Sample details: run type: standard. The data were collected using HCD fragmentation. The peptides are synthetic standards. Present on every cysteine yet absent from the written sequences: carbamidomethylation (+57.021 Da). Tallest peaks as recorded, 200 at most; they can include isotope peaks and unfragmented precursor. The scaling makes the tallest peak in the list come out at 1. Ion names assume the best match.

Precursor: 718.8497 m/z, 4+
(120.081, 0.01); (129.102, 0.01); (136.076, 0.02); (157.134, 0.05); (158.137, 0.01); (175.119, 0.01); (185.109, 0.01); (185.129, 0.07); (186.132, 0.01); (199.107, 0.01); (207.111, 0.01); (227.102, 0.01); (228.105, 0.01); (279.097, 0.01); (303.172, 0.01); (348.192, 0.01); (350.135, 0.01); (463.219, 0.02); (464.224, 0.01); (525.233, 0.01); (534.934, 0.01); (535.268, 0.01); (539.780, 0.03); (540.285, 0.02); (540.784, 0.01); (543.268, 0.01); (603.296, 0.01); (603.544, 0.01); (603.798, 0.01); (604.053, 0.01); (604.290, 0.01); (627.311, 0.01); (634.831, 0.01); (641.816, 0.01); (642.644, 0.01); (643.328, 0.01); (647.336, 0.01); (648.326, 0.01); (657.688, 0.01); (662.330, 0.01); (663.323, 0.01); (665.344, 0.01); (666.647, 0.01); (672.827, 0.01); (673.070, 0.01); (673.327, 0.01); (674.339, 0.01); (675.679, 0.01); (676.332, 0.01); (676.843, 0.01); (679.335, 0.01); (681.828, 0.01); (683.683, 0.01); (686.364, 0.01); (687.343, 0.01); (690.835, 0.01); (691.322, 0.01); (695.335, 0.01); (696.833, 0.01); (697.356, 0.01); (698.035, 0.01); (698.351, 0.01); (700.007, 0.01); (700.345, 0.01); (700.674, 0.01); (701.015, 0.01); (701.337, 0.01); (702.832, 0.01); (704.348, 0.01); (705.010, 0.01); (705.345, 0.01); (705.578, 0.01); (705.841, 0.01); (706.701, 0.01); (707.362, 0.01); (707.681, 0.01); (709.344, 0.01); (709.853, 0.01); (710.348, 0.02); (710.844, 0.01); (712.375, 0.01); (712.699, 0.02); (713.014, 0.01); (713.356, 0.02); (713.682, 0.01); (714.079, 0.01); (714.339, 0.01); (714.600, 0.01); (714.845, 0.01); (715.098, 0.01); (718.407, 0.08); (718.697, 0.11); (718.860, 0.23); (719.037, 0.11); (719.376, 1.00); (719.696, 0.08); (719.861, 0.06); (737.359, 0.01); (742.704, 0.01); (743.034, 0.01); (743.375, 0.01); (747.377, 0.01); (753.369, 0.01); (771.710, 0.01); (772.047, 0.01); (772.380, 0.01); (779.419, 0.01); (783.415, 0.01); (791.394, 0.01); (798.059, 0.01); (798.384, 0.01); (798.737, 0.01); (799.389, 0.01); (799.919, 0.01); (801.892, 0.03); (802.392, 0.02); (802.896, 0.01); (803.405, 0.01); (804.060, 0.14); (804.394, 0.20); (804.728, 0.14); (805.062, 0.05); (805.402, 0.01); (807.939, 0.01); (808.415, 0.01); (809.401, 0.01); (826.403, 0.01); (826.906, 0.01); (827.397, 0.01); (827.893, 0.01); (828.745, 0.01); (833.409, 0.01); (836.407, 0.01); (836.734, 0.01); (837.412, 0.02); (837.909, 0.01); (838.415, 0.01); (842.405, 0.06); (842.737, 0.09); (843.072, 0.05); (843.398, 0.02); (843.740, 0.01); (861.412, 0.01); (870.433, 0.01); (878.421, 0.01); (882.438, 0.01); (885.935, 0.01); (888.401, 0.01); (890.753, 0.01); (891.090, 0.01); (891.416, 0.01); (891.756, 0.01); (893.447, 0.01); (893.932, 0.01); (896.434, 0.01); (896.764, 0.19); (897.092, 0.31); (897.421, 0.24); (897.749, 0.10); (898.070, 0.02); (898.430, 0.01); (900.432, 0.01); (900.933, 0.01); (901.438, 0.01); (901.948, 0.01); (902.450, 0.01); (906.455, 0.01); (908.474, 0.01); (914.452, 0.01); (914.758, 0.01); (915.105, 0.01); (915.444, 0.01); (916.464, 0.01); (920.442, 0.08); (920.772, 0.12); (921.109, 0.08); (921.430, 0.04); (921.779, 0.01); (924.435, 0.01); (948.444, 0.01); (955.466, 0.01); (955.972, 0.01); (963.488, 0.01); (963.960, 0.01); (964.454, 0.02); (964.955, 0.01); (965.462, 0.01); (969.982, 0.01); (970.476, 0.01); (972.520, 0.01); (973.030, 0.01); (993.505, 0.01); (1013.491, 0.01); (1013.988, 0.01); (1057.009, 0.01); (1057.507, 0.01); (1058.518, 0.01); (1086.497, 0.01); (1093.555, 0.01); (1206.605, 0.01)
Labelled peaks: 175.119 is y1 +R, 539.780 is y8(2+), 753.369 is y12(2+), 801.892 is y13(2+) +P, 534.934 is y13(3+), 837.412 is y14(2+) +A, 901.438 is y15(2+) +Q, 969.982 is y16(2+) +H, 1013.491 is y17(2+) +S, 1057.009 is y18(2+) +S, 705.010 is y18(3+), 742.704 is y19(3+) +L, 771.710 is y20(3+) +S, 804.060 is y21(3+) +P, 842.405 is y22(3+) +D, 896.764 is y23(3+) +Y, 920.442 is y24(3+) +A, 185.129 is b2 +IA, 348.192 is b3 +Y, 463.219 is b4 +D, 713.014 is b19(3+), 157.134 is a2, 714.339 is prec-18(4+), 714.600 is prec-17(4+), 279.097 is internal YD, 350.135 is internal AYD, 525.233 is internal PPNTD, 120.081 is immonium F, 136.076 is immonium Y, 158.137 is a2 iso1, 186.132 is b2 iso1, 464.224 is b4 iso1, 535.268 is y13(3+) iso1, 540.285 is y8(2+) iso1, 540.784 is y8(2+) iso2, 705.345 is y18(3+) iso1, 714.845 is prec-17(4+) iso1, 715.098 is prec-17(4+) iso2, 743.034 is y19(3+) iso1, 743.375 is y19(3+) iso2, 772.047 is y20(3+) iso1, 772.380 is y20(3+) iso2, 802.392 is y13(2+) iso1, 802.896 is y13(2+) iso2, 803.405 is y13(2+) iso3, 804.394 is y21(3+) iso1, 804.728 is y21(3+) iso2, 805.062 is y21(3+) iso3, 837.909 is y14(2+) iso1, 838.415 is y14(2+) iso2, 842.737 is y22(3+) iso1, 843.072 is y22(3+) iso2, 843.398 is y22(3+) iso3, 897.092 is y23(3+) iso1, 897.421 is y23(3+) iso2, 897.749 is y23(3+) iso3, 901.948 is y15(2+) iso1, 902.450 is y15(2+) iso2, 920.772 is y24(3+) iso1, 921.109 is y24(3+) iso2, 970.476 is y16(2+) iso1, 1013.988 is y17(2+) iso1, 1057.507 is y18(2+) iso1
Call: IAYDPSLSSHQAPPNTDWRFSQAQR [0.99]
Monoisotopic mass: 2871.3689 Da | Error: +0.3 ppm | Backbone bonds with an ion: 16 of 24 | Neutral mass: 2871.370 Da | Order not shown by the fragments: P14-D17, W18-R19, F20-Q24